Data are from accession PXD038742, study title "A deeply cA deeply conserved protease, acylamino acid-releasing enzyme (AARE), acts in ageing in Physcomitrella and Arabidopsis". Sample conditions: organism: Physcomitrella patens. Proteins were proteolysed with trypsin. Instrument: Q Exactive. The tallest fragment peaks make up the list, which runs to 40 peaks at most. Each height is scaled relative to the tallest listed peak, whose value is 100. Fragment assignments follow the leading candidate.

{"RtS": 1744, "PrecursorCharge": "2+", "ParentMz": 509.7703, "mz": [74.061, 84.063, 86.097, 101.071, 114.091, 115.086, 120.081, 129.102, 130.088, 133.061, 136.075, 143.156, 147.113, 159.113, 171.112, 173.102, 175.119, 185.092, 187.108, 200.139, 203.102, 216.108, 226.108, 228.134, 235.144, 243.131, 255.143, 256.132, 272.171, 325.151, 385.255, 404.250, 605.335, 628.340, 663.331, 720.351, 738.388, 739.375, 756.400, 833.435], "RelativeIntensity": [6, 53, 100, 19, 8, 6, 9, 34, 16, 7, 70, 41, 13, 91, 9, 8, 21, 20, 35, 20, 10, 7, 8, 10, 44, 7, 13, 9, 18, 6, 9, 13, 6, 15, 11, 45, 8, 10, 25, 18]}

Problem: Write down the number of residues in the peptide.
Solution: It contains 8 residues.

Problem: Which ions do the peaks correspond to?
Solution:
y1 175.119
y2 272.171
y3 385.255
y5 628.340
y6 756.400
y2-NH3 255.143
y6-H2O 738.388
y6-NH3 739.375
a2 235.144
imm. L/I 86.097
imm. Q 101.071
imm. Y 136.075

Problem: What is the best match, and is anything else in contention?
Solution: YVQNELPR
Confidence in the match: near certain, 99%
Could also be: none in contention

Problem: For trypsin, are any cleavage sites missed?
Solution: No, none.